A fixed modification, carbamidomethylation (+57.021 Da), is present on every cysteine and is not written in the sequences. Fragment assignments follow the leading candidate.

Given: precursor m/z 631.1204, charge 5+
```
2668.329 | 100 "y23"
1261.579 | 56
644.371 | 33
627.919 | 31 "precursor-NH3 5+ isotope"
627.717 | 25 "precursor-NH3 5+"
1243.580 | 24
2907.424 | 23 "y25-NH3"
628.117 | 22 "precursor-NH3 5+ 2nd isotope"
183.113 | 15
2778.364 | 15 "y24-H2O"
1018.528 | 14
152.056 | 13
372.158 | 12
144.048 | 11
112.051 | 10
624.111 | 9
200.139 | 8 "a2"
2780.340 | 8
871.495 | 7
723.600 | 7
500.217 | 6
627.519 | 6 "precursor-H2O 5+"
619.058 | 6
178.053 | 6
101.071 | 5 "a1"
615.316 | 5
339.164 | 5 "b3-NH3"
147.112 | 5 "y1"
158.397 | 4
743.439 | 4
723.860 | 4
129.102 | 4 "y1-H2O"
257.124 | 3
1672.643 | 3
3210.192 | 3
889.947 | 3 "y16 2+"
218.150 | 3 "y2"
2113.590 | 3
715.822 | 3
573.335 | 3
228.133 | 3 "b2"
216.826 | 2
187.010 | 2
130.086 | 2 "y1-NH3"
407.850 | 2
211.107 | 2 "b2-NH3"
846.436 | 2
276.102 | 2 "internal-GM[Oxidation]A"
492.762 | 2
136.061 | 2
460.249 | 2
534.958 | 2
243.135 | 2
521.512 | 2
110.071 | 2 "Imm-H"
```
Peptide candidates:
#1 QVQQPVMDRYQQHGM[Oxidation]APLTQEQKPVAK [possible, 45%]
#2 QVQQPVM[Oxidation]DRYQQHGMAPLTQEQKPVAK [unlikely, 15%]
The doubt is over which residue is modified.

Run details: In terms of species, the sample is from Escherichia coli. The study asks which proteins localize E. coli mRNAs to the cell poles. Polar transcripts tagged with MS2 binding sites, or an untagged binding-site control, were expressed in a minicell-producing strain. Proteins bound to MS2-GFP were pulled down from purified minicells with anti-GFP and identified by LC-MS/MS. Proteolytic enzyme: trypsin. The measurements were made on Q Exactive Plus. Peaks come from MaxQuant's processed lists, in which most multiply charged fragments are given as 1+.